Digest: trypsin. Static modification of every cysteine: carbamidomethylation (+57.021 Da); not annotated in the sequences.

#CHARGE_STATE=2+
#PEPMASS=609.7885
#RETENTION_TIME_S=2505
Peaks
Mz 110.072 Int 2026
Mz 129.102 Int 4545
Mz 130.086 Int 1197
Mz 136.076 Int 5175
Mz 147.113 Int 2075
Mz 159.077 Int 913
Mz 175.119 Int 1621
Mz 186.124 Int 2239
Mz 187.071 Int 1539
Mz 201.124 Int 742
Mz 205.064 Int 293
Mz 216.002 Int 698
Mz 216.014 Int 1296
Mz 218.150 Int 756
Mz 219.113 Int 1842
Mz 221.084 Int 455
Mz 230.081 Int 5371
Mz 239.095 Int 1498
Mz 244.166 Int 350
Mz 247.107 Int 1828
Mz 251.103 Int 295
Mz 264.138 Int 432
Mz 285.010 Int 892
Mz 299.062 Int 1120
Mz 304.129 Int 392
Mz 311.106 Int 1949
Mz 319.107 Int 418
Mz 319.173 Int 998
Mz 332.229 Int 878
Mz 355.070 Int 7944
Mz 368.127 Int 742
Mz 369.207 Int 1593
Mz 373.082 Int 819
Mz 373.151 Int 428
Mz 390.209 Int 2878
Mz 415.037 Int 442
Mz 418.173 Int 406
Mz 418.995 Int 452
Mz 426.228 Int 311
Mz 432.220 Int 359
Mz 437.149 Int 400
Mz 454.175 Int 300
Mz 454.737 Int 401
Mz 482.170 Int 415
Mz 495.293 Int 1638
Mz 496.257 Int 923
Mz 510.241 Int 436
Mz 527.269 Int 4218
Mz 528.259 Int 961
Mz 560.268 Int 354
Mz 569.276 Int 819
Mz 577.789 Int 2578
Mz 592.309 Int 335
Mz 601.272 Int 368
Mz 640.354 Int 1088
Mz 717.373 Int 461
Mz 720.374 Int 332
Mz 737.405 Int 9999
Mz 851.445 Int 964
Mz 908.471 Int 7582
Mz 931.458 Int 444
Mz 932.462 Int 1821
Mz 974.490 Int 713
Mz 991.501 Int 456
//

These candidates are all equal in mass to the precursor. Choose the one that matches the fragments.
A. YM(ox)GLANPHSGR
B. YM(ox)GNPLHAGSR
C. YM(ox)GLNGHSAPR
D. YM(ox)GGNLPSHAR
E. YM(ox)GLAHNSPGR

The answer is B, YM(ox)GNPLHAGSR. How many b and y ions match? 9 for A, 16 for B, 8 for C, 8 for D and 8 for E.

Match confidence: 0.99
Fragment matches: 737.41 y7, 908.47 y9, 136.08 immonium Y, 527.27 y5, 390.21 y4, 577.79 prec-CH4SO++, 110.07 immonium H, 311.11 b2, 247.11 b2-CH4SO, 175.12 y1, 369.21 y7++, 640.35 y6, 319.17 y3, 851.45 y8, 528.26 y10++, 496.26 y10-CH4SO++, 368.13 b3, 991.50 y10-CH4SO, 510.24 y5-NH3, 264.14 y5++, 319.11 internal M(ox)GN, 482.17 b4, 418.17 b4-CH4SO, 454.74 y9++, 304.13 b3-CH4SO, 601.27 prec-NH3++, 720.37 y7-NH3, 426.23 y8++, 454.18 a4, 205.06 internal M(ox)G